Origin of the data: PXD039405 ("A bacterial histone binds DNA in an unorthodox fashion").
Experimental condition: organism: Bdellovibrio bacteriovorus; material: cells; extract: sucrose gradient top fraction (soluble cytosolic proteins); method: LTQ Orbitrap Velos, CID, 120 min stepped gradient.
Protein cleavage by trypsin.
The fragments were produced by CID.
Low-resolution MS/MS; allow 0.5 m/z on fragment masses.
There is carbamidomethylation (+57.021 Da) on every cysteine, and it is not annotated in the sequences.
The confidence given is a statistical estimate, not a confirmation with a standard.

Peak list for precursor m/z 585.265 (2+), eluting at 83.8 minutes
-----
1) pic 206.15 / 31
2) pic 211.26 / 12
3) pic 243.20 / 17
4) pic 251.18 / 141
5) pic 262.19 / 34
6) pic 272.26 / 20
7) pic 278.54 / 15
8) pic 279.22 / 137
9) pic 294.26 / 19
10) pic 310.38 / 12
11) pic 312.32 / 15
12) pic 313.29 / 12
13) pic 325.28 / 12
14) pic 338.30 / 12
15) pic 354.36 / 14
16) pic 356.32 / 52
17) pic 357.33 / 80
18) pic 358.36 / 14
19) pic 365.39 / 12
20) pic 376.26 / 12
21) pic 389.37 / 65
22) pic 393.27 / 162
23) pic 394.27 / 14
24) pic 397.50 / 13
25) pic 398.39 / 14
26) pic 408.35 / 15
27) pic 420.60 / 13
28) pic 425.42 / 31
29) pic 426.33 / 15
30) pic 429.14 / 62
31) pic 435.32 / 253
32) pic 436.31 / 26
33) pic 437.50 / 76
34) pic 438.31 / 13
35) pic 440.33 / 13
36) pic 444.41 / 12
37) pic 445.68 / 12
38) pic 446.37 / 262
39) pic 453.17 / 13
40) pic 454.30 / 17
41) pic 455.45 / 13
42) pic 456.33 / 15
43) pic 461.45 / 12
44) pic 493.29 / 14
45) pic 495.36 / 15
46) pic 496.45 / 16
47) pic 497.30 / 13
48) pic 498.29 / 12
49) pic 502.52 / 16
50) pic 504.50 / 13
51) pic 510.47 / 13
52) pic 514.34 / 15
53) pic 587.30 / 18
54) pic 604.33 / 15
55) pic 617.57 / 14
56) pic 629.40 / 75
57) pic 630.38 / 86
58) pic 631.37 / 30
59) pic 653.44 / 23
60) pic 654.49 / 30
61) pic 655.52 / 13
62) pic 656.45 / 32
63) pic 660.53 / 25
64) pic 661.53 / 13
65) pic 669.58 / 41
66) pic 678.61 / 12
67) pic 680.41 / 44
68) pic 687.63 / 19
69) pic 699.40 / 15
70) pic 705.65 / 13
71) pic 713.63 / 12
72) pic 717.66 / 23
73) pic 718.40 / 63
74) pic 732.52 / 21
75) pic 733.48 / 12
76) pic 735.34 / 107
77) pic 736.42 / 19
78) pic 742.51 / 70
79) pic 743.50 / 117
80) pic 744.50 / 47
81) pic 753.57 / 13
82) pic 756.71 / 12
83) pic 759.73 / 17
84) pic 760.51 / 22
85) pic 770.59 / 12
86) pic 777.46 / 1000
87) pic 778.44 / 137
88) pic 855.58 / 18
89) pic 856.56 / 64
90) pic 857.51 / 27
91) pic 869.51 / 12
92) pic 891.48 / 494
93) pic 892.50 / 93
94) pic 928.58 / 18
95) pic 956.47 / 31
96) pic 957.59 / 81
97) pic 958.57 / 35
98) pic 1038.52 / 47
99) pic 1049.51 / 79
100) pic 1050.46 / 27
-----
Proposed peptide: MFNPNMPYR (0.99)
PTMs: none | Chemical formula: C52H76N14O13S2 | Matched intensity: 60% | Bond coverage: 5 of 8 | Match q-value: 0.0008 | Precursor neutral mass: 1168.515 Da | Residues whose order the peaks leave open: N5-M6, P7-R9
Peak labels:
- y3, 435.32
- y5, 680.41
- y6, 777.46
- y6^2, 389.37
- y7, 891.48
- y7^2, 446.37
- y8, 1038.52
- b2, 279.22
- b3, 393.27
- b6, 735.34
- y6-NH3, 760.51
- b2-NH3, 262.19
- b6-NH3, 718.40
- a2, 251.18
- b3 isotope, 394.27
- y3 isotope, 436.31
- b6 isotope, 736.42
- y6 isotope, 778.44
- y7 isotope, 892.50